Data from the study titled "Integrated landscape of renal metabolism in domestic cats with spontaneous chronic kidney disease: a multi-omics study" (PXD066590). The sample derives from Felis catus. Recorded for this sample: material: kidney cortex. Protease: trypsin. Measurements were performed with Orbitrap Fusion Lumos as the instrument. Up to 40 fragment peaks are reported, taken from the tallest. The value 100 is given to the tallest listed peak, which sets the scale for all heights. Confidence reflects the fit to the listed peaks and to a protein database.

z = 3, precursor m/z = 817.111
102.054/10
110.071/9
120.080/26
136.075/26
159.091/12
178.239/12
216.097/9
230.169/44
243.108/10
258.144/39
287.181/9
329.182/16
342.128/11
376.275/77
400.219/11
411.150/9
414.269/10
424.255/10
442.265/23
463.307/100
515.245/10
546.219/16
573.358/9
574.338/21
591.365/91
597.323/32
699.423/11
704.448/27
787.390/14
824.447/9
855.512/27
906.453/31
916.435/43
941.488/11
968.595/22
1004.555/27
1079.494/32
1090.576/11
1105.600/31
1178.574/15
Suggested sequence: SGILAAESIFNQLTGENLQSK(+229.16)
Match confidence: good
Mods: a TMT 6/10/11-plex tag on K21; Precursor neutral mass: 2448.311 Da
Ion assignments: y1+ +K(+229.16) 376.275, y2+ +S 463.307, y3+ +Q 591.365, y4+ +L 704.448, y7+ +GEN 1004.555, y8+ +T 1105.600, b3+ +SGI 258.144, b5+ +LA 442.265, y3-H2O+ 573.358, y3-NH3+ 574.338, y3-H2O++ 287.181, b5-H2O+ 424.255, b9-H2O+ 824.447, a5+ 414.269, internal QS 216.097, internal NQ 243.108, internal LQS 329.182, internal QLTG 400.219, E immonium 102.054, F immonium 120.080, intact tag 230.169